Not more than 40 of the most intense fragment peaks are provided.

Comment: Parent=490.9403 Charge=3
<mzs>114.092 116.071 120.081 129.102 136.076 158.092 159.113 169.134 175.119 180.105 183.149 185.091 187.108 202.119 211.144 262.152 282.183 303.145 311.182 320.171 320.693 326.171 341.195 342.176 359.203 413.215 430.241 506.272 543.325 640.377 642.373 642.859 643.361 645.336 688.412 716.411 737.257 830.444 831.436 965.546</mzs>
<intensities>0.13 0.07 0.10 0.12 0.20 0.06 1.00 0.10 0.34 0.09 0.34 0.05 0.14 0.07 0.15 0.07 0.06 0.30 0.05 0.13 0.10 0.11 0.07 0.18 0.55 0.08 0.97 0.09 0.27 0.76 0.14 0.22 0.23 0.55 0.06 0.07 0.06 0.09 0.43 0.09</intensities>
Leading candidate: SVYRPLN(+0.98)PLAPSR - 0.99
Calculated monoisotopic mass: 1469.7991 Da
Precursor mass error: +0.0 ppm
Matched intensity: 80%
Cleavages seen: 9 of 12
Protein match: ERO1-like protein beta (ERO1B, Q86YB8)
Residues: 212-224
Taxon: Homo sapiens
Precursor neutral mass: 1469.799 Da
Residues whose order the peaks leave open: S1-V2, Y3-R4, P5-L6
Annotated peaks: {"159.113": "a2", "430.241": "y4", "640.377": "y6", "359.203": "y3", "831.436": "b7", "183.149": "int. PL-28", "175.119": "y1", "543.325": "y5", "643.361": "y11(2+)+i", "642.859": "y11(2+)", "136.076": "imm(Y)", "342.176": "y3-17", "211.144": "int. PL", "187.108": "b2", "320.171": "int. YR", "326.171": "int. PLN(+0.98)", "320.693": "y6(2+)", "965.546": "y9", "506.272": "b4", "180.105": "y3(2+)", "413.215": "y4-17", "341.195": "y3-18", "262.152": "y2", "716.411": "b6", "282.183": "int. PLA", "688.412": "a6", "158.092": "y1-17", "185.091": "int. PS"}

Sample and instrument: The material is from Homo sapiens. Proteins were digested with trypsin. The technique used to fragment the peptides was HCD.